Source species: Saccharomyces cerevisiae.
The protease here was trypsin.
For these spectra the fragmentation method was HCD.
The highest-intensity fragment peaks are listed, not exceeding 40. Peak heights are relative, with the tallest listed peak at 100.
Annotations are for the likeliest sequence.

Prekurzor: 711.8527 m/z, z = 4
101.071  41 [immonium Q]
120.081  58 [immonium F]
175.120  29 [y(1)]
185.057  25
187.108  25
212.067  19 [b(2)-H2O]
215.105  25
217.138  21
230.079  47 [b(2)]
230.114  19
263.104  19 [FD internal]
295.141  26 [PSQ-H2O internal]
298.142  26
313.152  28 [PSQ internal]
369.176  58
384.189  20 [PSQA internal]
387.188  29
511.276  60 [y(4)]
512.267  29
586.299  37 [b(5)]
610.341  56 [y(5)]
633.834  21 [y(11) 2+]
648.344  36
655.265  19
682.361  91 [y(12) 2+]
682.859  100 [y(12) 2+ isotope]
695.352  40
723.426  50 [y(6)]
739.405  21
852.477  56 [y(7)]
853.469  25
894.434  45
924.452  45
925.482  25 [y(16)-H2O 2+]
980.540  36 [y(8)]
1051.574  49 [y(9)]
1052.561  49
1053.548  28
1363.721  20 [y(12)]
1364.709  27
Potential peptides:
1. DNSLRPFM(+15.99)FDELPSQAQELVAQHR - 0.90
Modifications: oxidation on M8
Elemental formula: C123H190N36O40S
Calculated monoisotopic mass: 2843.3661 Da
Error: +5.5 ppm
Share of listed intensity explained: 60%
Cleavages seen: 11 of 23
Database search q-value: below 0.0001
From protein: Small ribosomal subunit protein mS35 (RSM24, Q03976)
Residues: 126-149
Organism: Saccharomyces cerevisiae